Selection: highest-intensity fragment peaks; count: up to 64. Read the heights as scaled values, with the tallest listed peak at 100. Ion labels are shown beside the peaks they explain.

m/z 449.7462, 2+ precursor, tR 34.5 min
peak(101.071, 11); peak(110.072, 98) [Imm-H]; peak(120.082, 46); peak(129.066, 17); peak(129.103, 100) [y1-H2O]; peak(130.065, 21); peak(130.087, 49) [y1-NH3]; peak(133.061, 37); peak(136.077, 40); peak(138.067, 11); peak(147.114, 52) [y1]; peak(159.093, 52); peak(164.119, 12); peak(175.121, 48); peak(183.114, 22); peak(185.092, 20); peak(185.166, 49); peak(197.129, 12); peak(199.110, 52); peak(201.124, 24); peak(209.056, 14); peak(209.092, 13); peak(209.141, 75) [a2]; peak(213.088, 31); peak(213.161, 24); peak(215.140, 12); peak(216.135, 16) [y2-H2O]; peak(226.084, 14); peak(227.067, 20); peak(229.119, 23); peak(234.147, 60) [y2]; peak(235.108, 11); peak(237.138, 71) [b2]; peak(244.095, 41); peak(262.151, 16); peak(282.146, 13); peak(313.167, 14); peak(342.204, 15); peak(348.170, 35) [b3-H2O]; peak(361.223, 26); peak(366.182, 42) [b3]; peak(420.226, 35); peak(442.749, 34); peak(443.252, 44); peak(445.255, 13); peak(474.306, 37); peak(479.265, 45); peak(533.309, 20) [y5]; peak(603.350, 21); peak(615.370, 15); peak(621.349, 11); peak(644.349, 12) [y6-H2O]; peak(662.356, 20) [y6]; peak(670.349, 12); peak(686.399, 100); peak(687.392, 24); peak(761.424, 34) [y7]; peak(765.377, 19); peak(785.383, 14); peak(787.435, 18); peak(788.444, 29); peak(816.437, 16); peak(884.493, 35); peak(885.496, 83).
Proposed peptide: HVEKNGSK
Posterior probability: 0.80
Next best: none close
Precursor neutral mass: 897.478 Da

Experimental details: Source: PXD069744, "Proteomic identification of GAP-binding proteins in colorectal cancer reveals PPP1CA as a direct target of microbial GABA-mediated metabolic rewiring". Species sampled: Homo sapiens. Digestion protease: trypsin. The fragmentation method was HCD, and the measurements were made on Orbitrap Fusion Lumos.